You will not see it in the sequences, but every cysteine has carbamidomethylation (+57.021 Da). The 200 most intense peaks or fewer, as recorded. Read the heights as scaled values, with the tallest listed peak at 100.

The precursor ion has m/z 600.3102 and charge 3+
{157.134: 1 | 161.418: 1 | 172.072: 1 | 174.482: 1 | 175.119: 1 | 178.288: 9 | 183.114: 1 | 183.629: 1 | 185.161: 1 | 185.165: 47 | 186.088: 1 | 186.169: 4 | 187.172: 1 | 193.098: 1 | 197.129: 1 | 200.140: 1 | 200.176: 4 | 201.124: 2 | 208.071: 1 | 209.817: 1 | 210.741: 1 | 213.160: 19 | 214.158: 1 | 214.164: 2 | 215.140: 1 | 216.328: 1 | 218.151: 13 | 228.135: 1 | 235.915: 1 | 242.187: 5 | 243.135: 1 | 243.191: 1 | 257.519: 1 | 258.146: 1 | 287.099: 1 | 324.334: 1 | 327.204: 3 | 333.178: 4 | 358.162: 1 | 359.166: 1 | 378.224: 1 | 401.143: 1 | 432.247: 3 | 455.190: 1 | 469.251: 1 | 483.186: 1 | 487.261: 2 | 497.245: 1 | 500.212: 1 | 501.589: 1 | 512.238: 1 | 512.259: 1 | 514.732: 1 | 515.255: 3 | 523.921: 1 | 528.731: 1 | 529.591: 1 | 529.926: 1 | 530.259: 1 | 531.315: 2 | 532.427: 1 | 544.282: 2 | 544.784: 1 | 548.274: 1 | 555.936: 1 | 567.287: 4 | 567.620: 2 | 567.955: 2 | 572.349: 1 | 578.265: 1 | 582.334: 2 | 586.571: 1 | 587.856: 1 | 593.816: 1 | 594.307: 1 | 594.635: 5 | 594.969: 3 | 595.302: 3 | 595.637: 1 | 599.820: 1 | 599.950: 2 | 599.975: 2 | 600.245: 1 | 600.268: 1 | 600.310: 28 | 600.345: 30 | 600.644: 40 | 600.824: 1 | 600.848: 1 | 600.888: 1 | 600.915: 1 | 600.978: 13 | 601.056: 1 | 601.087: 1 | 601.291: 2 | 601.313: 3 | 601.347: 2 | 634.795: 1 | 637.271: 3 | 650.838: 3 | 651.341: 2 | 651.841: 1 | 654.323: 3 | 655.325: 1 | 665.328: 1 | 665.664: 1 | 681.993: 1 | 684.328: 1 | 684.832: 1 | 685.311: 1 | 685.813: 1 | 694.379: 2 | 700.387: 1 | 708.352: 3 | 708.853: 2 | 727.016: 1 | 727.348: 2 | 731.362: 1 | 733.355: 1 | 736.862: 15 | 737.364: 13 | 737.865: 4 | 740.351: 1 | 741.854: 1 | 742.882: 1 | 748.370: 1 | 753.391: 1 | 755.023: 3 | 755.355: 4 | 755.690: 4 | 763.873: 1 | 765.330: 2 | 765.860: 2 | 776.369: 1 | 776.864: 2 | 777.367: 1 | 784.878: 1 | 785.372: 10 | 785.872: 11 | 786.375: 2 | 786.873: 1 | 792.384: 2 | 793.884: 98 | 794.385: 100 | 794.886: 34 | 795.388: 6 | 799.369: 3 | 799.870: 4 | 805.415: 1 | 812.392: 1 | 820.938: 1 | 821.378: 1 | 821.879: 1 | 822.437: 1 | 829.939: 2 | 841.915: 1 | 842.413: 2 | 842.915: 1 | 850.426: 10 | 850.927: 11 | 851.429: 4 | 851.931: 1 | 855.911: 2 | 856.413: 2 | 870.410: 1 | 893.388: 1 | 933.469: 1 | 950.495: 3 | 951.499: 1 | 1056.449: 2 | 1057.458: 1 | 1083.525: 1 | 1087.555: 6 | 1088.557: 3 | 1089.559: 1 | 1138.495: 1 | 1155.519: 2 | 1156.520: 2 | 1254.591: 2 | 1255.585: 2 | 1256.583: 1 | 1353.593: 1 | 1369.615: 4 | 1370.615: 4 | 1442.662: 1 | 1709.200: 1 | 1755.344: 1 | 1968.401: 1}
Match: VINGDNVHQQYVVDAK, 99%
Modifications: none; Calculated monoisotopic mass: 1797.9010 Da; Share of listed intensity explained: 73%; Bonds covered: 14 of 15; From protein: UDP-N-acetyl-D-mannosamine dehydrogenase (wecC, P67066); Taxon: Escherichia coli; Neutral mass: 1797.909 Da; Order taken from the database: A15-K16
Fragment annotation: 172.072 is int. NG | 185.165 is a2 | 186.169 is a2 13C | 187.172 is a2 13C2 | 200.140 is y2-H2O | 201.124 is y2-NH3 | 213.160 is b2 | 214.164 is b2 13C | 218.151 is y2 | 228.135 is int. IN | 287.099 is int. NGD | 327.204 is b3 | 333.178 is y3 | 401.143 is int. NGDN | 432.247 is y4 | 529.591 is y14³⁺ | 529.926 is y14³⁺ 13C | 530.259 is y14³⁺ 13C2 | 531.315 is y5 | 544.282 is y9²⁺ | 544.784 is y9²⁺ 13C | 567.287 is y15³⁺ | 567.620 is y15³⁺ 13C | 567.955 is y15³⁺ 13C2 | 593.816 is y10²⁺ | 594.307 is p-H2O³⁺ | 594.635 is p-NH3³⁺ | 594.969 is p-NH3³⁺ 13C | 595.302 is p-NH3³⁺ 13C2 | 595.637 is p-NH3³⁺ 13C3 | 600.310 is p³⁺ | 600.644 is p³⁺ 13C | 650.838 is y11²⁺ | 651.341 is y11²⁺ 13C | 651.841 is y11²⁺ 13C2 | 694.379 is y6 | 708.352 is y12²⁺ | 708.853 is y12²⁺ 13C | 736.862 is y13²⁺ | 737.364 is y13²⁺ 13C | 737.865 is y13²⁺ 13C2 | 784.878 is y14-H2O²⁺ | 785.372 is y14-NH3²⁺ | 785.872 is y14-NH3²⁺ 13C | 786.375 is y14-NH3²⁺ 13C2 | 786.873 is y14-NH3²⁺ 13C3 | 793.884 is y14²⁺ | 794.385 is y14²⁺ 13C | 794.886 is y14²⁺ 13C2 | 795.388 is y14²⁺ 13C3 | 805.415 is y7-NH3 | 822.437 is y7 | 841.915 is y15-NH3²⁺ | 842.413 is y15-NH3²⁺ 13C | 842.915 is y15-NH3²⁺ 13C2 | 850.426 is y15²⁺ | 850.927 is y15²⁺ 13C | 851.429 is y15²⁺ 13C2 | 851.931 is y15²⁺ 13C3 | 933.469 is y8-NH3 | 950.495 is y8 | 951.499 is y8 13C | 1087.555 is y9 | 1088.557 is y9 13C | 1089.559 is y9 13C2

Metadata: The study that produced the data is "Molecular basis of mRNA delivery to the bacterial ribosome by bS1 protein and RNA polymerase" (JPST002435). The origin of the sample is Escherichia coli. Sample conditions: fraction: peptide SEC fraction 10. Peptides were produced with trypsin as the protease. Instrument: Orbitrap Fusion Lumos (fragmentation by HCD).